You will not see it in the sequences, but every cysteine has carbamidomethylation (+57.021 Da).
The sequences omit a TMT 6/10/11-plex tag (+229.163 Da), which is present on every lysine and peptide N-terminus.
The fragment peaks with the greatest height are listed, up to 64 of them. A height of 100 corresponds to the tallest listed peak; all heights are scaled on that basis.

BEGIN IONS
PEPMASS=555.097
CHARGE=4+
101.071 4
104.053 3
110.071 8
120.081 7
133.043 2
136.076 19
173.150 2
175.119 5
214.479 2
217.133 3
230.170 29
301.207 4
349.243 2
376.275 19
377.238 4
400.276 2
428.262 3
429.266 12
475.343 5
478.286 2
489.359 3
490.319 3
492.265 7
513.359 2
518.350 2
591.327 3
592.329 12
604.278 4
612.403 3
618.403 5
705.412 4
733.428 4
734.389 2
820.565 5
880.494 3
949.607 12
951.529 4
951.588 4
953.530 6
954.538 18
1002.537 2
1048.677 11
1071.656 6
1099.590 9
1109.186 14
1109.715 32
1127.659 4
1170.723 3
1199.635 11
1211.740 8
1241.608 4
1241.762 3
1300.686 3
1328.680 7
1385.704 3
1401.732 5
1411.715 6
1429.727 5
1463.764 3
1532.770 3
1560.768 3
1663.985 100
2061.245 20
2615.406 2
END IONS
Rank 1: LKEQNVAFSPLKR (75%); else ANPIRKYQGLEIK (5%)
Another sequence also explains some of the peaks.
Observed mass: 2216.359 Da
Explained peaks for the leading candidate:
| m/z | ion |
|---|---|
| 101.071 | immonium Q |
| 120.081 | immonium F |
| 175.119 | y1 |
| 230.170 | whole tag |
| 1071.656 | b5 |
| 1109.186 | prec++ |
| 1170.723 | b6 |
| 1241.762 | b7 |

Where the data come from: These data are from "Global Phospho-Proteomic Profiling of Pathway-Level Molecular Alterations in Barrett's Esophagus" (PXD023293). Sampled organism(s): Homo sapiens. Experimental condition: material: esophageal biopsy; multiplexed: Barrett's esophagus, paired adjacent normal and non-Barrett's control biopsies. Cleavage enzyme: trypsin. The peptides were measured on Q Exactive HF-X. The software merged each recognised isotope cluster into one peak at charge 1.